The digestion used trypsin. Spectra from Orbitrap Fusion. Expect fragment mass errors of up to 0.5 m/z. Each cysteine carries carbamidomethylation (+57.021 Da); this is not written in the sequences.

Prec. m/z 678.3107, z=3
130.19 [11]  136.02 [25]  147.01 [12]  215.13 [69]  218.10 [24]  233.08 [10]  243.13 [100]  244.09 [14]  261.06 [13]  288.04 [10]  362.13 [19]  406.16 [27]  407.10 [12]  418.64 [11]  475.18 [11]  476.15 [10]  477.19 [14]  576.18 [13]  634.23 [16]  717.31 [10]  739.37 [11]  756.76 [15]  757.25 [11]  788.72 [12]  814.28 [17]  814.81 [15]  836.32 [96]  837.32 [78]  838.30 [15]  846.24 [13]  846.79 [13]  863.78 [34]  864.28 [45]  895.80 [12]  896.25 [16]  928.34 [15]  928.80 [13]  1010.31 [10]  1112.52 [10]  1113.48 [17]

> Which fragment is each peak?
147.01 y1 +K
218.10 y2 +A
476.15 y4 +EE
634.23 y6 +SA
928.34 y8 +FM[+15.9949]
788.72 y13++
846.24 y14++ +D
896.25 y15++ +V
243.13 b2 +IE
215.13 a2

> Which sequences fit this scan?
IEVDTERDFFM[+15.9949]SAEEAK, 0.99

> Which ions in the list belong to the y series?
y1, y2, y4, y6, y8, y13, y14 and y15.

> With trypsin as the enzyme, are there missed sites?
Yes, 1; the enzyme did not cut after R7.

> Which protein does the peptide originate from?
ATP-dependent Clp protease proteolytic subunit (clpP, Q118P5), residues 190 to 206.